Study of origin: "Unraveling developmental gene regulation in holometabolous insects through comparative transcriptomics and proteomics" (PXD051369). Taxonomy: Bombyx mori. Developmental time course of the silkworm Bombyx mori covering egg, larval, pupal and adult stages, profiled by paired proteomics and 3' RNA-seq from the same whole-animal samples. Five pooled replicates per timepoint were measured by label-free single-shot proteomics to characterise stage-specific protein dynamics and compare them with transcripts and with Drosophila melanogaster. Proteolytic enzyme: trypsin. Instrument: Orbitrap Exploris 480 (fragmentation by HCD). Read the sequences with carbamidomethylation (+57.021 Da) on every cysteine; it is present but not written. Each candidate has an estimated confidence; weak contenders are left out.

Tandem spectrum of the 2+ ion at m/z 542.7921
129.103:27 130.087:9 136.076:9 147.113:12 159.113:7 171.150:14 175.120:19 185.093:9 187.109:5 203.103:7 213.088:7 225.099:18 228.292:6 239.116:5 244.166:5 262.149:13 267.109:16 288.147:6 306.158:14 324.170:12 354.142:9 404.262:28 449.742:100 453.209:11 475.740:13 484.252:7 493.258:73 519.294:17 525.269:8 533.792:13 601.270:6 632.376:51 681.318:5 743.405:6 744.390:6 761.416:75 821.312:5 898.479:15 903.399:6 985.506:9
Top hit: VSHELDKTR 99%
Modifications: none; Precursor mass error: +2.2 ppm; Cleavages seen: 7 of 8; Species: Bombyx mori; Order not shown by the fragments: K7-T8
Ions assigned: a2 (159.113), y1 (175.120), b2 (187.109), internal SH (225.099), internal HE-CO (239.116), internal HE (267.109), b3-H2O (306.158), b3 (324.170), internal SHE (354.142), y3 (404.262), y7^2 (449.742), b4 (453.209), y8-H2O^2 (484.252), y8^2 (493.258), y4 (519.294), precursor-H2O^2 (533.792), y5 (632.376), b6 (681.318), y6-H2O (743.405), y6-NH3 (744.390), y6 (761.416), y7 (898.479), y8 (985.506)